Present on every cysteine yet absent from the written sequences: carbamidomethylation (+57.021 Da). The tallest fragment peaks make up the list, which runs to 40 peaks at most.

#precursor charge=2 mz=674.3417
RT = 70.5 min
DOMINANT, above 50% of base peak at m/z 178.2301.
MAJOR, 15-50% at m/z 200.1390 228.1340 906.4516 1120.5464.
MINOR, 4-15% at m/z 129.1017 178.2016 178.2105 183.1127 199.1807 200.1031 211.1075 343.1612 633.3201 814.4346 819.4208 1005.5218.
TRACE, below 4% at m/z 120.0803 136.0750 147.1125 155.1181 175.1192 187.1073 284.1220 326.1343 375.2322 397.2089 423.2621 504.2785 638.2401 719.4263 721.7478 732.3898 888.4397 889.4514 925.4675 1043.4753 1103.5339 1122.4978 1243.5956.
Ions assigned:
y1 +R	175.1192
y3 +IS	375.2322
y4 +E	504.2785
y5 +E	633.3201
y6 +V	732.3898
y7 +S	819.4208
y8 +S	906.4516
y9 +V	1005.5218
y10 +D	1120.5464
b2 +NL	228.1340
b3 +D	343.1612
y8-H2O	888.4397
b2-NH3	211.1075
b3-NH3	326.1343
a2	200.1390
VS internal	187.1073
Assignment: NLDVSSVEEISR
Confidence in the match: 0.99
Modified residues: none
Formula: C55H94N16O23
Precursor error: +0.8 ppm
Share of listed intensity explained: 47%
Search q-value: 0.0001

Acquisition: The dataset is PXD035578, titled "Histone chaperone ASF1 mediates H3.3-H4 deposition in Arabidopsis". Derived from Arabidopsis thaliana. The sample: strain: Col-0; method: IP-MS, 140 min gradient, Orbitrap. Protease used: trypsin. How were the ions fragmented? By HCD.